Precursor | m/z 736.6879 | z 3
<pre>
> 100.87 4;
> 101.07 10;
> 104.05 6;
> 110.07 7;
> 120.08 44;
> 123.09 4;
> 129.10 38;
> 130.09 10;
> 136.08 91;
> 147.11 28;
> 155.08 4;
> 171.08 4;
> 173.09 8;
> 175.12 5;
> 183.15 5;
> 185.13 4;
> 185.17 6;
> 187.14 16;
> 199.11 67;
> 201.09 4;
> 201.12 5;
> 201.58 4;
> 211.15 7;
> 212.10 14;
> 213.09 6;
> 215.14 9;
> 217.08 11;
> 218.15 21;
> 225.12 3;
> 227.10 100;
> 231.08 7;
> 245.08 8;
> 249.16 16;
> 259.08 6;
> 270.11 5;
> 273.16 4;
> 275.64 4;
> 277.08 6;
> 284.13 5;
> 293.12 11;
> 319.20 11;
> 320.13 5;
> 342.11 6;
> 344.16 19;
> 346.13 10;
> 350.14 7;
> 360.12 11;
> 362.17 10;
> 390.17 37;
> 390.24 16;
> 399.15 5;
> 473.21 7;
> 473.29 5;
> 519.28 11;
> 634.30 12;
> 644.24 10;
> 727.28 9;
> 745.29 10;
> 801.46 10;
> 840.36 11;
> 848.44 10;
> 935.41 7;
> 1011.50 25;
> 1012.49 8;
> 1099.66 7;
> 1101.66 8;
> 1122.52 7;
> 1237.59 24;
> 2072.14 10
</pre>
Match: FGYEM[Oxidation]TLIPEYLTDEATAK
Assignment confidence: confident, 99%
Chemical formula: C100H150N20O34S | Calculated monoisotopic mass: 2207.0344 Da | Precursor error: +3.4 ppm | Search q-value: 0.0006 | Measured neutral mass: 2207.042 Da
Fragment matches: 104.05 [M immonium], 120.08 [F immonium], 129.10 [y_1-H2O], 130.09 [y_1-NH3], 136.08 [Y immonium], 147.11 [y_1], 201.12 [y_2-NH3], 218.15 [y_2], 319.20 [y_3], 346.13 [internal TDE], 362.17 [internal M[Oxidation]TL], 390.17 [internal PEY], 390.24 [y_4], 519.28 [y_5], 634.30 [y_6], 644.24 [b_5], 727.28 [b_6-H2O], 745.29 [b_6], 840.36 [b_7-H2O], 848.44 [y_8], 1011.50 [y_9], 1122.52 [y_10-H2O], 1237.59 [y_11]

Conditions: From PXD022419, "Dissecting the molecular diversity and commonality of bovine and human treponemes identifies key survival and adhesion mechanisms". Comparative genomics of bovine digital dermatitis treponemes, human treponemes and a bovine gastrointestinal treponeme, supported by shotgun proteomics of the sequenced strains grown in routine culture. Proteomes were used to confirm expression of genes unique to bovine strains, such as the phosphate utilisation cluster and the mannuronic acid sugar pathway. Digested with trypsin. Run on Q Exactive.